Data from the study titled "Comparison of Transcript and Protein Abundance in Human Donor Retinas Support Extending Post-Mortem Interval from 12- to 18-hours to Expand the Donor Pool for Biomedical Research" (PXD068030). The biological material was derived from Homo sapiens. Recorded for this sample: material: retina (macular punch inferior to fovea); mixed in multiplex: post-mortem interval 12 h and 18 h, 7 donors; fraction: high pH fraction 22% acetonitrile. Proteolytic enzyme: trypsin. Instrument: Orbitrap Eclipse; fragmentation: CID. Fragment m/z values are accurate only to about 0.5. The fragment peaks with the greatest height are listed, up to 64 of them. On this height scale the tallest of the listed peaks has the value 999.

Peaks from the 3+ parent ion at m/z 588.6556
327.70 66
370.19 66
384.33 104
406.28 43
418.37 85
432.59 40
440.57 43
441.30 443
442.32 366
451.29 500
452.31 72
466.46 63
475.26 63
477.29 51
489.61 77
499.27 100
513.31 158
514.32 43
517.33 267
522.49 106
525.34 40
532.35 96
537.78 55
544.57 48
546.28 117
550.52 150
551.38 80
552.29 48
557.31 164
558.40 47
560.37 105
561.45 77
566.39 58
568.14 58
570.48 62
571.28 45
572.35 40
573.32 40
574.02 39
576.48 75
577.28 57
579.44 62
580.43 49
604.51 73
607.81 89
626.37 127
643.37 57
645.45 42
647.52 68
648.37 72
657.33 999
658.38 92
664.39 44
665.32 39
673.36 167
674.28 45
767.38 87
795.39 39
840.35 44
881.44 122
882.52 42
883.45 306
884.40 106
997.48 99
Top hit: [+304.2071]-HDPLNPLC[+57.0215]PGAIR (prob. 0.99)
Mods: a TMTpro tag on the N-terminus and carbamidomethylation on C8
Precursor mass error: -1.3 ppm
Matched intensity: 34%
Bond coverage: 6 of 12
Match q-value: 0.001
Protein: Galactose-1-phosphate uridylyltransferase (GALT, P07902)
Observed mass: 1762.945 Da
Annotation: 384.33 (b4 2+); 441.30 (b5 2+); 499.27 (y9 2+); 513.31 (y5); 514.32 (y5 iso1); 546.28 (b7 2+); 557.31 (b2); 558.40 (b2 iso1); 604.51 (y11 2+); 626.37 (a3 or b8 2+); 673.36 (y6); 674.28 (y6 iso1); 767.38 (b4); 795.39 (b12 2+); 881.44 (b5); 882.52 (b5 iso1); 883.45 (y8); 884.40 (y8 iso1); 997.48 (y9)